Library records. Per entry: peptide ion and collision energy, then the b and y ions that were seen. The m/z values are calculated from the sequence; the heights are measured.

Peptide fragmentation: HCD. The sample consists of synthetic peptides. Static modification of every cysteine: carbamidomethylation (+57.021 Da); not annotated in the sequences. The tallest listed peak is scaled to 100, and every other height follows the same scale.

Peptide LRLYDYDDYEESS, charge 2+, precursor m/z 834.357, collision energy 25
[106.05] 22 y1
[193.08] 96 y2
[270.19] 11 b2
[322.12] 25 y3
[383.28] 6 b3
[451.17] 10 y4
[470.23] 3 b7(2+)
[527.75] 19 b8(2+)
[546.34] 22 b4
[609.28] 23 b9(2+)
[614.23] 4 y5
[661.37] 32 b5
[673.80] 51 b10(2+)
[738.32] 40 b11(2+)
[781.84] 23 b12(2+)
[824.43] 21 b6
[939.46] 30 b7
[1054.48] 100 b8
[1217.55] 84 b9
[1346.59] 96 b10
[1475.63] 63 b11
[1562.66] 1 b12

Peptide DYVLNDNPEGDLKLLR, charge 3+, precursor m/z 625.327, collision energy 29
[175.12] 10 y1
[279.10] 100 b2
[288.20] 7 y2
[321.74] 1 y5(2+)
[378.17] 37 b3
[401.29] 12 y3
[407.76] 4 y7(2+)
[491.25] 3 b4
[520.81] 32 y9(2+)
[529.38] 4 y4
[577.83] 24 y10(2+)
[635.34] 25 y11(2+)
[642.47] 9 y5
[692.36] 72 y12(2+)
[748.91] 92 y13(2+)
[757.49] 2 y6
[798.44] 35 y14(2+)
[814.51] 13 y7
[943.56] 5 y8
[1040.61] 36 y9
[1154.65] 4 y10
[1269.68] 4 y11

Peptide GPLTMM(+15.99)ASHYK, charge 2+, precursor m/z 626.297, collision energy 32
[147.11] 10 y1
[155.08] 100 b2
[268.17] 24 b3
[310.18] 23 y2
[369.21] 15 b4
[376.67] 1 y6(2+)
[442.19] 3 y7(2+)
[447.24] 19 y3
[492.72] 10 y8(2+)
[500.25] 3 b5
[534.27] 16 y4
[549.26] 4 y9(2+)
[597.79] 14 y10(2+)
[605.30] 21 y5
[718.33] 2 b7
[752.34] 32 y6
[805.36] 1 b8
[883.38] 43 y7
[942.42] 6 b9
[984.43] 71 y8
[1097.51] 23 y9
[1105.48] 3 b10

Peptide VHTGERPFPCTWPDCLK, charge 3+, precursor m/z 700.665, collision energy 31
[147.11] 31 y1
[237.13] 79 b2
[260.20] 10 y2
[338.18] 7 b3
[420.23] 24 y3
[535.25] 3 y4
[588.76] 4 y9(2+)
[632.31] 45 y5
[641.80] 3 b11(2+)
[662.30] 8 y10(2+)
[734.84] 3 b12(2+)
[788.87] 4 y12(2+)
[818.39] 8 y6
[853.39] 4 y13(2+)
[881.91] 25 y14(2+)
[919.43] 8 y7
[924.47] 7 b8
[932.43] 100 y15(2+)
[1000.96] 3 y16(2+)
[1079.46] 2 y8
[1420.64] 4 y11
[1468.68] 3 b12

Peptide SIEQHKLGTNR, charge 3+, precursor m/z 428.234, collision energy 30
[175.12] 8 y1
[201.12] 20 b2
[289.16] 2 y2
[344.71] 8 y6(2+)
[390.21] 5 y3
[413.24] 53 y7(2+)
[447.23] 52 y4
[477.27] 9 y8(2+)
[541.79] 100 y9(2+)
[560.32] 63 y5
[598.33] 12 y10(2+)
[688.41] 35 y6
[723.38] 2 b6
[825.47] 16 y7

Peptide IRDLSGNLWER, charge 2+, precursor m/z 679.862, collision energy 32
[175.12] 100 y1
[270.19] 20 b2
[304.16] 8 y2
[378.70] 3 b7(2+)
[385.22] 29 b3
[490.24] 11 y3
[498.30] 5 b4
[528.29] 7 b9(2+)
[585.34] 5 b5
[592.81] 3 b10(2+)
[603.32] 7 y4
[623.32] 14 y10(2+)
[642.36] 4 b6
[717.37] 4 y5
[756.40] 27 b7
[774.39] 19 y6
[861.42] 37 y7
[869.48] 44 b8
[974.51] 33 y8
[1055.56] 25 b9
[1089.53] 69 y9
[1184.61] 46 b10